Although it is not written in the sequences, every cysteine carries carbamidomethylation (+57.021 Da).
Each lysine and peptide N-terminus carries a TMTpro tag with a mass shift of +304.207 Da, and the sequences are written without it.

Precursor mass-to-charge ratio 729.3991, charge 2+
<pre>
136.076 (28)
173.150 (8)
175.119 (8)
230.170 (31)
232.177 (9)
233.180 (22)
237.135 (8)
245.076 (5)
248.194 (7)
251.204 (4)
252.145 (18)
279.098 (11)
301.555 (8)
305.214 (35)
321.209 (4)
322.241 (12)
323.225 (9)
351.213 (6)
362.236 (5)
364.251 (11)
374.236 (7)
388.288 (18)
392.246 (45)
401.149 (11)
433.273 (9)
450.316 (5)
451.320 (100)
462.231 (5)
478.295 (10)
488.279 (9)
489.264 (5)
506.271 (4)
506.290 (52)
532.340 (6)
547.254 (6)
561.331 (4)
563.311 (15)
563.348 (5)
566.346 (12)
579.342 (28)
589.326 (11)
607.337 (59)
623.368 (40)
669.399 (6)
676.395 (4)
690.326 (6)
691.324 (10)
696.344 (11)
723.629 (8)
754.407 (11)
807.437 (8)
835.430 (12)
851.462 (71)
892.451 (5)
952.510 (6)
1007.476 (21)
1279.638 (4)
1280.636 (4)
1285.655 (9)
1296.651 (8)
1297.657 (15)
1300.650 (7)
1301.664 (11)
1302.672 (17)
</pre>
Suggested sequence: SNTPMGDK, 99%
Mods: only the fixed ones
Molecular formula: C49[13C]14H106N12[15N]4O20S
Calculated monoisotopic mass: 1456.7841 Da
Precursor mass error: -0.3 ppm
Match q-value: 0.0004
Species: Rattus norvegicus
Assigned peaks: {"tag ion": 305.214, "a1+": 364.251, "b1+": 392.246, "internal PMGD": 401.149, "y1+": 451.320, "a2+": 478.295, "b2-H2O+": 488.279, "b2-NH3+": 489.264, "b2+": 506.290, "y2+": 566.346, "a3+": 579.342, "b3-H2O+": 589.326, "b3+": 607.337, "y3+": 623.368, "y4+": 754.407, "a5+": 807.437, "b5+": 835.430, "y5+": 851.462, "b6+": 892.451, "y6+": 952.510, "b7+": 1007.476}

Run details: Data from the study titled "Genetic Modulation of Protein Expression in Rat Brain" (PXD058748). Biological source: Rattus norvegicus. Conditions of this sample: material: whole brain. Proteolytic enzyme: trypsin. The peptide ions were fragmented by HCD; the mass spectrometer was Orbitrap Fusion.